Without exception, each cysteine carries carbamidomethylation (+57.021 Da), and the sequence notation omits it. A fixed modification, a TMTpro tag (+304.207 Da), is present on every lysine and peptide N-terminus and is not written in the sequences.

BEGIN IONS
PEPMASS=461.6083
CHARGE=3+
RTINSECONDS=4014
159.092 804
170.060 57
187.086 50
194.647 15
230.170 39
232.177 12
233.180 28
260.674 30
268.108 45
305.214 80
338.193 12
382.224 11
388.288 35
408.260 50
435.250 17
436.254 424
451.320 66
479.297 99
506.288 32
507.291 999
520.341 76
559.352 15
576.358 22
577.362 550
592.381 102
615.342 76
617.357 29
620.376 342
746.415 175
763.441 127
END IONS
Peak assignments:
y1 +K	451.32
y2 +S[Dehydrated]	520.34
y2++	260.67
y3 +G	577.36
y4 +W	763.44
y4++	382.22
b1 +M	436.25
b2 +A	507.29
b3 +I	620.38
y3-H2O	559.35
y4-NH3	746.42
a1	408.26
a2	479.30
a3	592.38
immonium W	159.09
tag ion	305.21
Top candidate: MAIWGS[Dehydrated]K
Conf.: probable
Runners-up: none close
Modifications: dehydration on S6; Elemental formula: C52[13C]14H105N11[15N]4O14S; Theoretical neutral mass: 1381.8037 Da; Explained intensity: 89%; Backbone bonds with an ion: 6 of 6; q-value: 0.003; Order taken from the database: none

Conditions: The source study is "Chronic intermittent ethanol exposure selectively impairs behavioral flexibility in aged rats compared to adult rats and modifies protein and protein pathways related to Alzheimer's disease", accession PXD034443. The sample was sourced from Rattus norvegicus. Digested with trypsin. Measured on Q Exactive HF.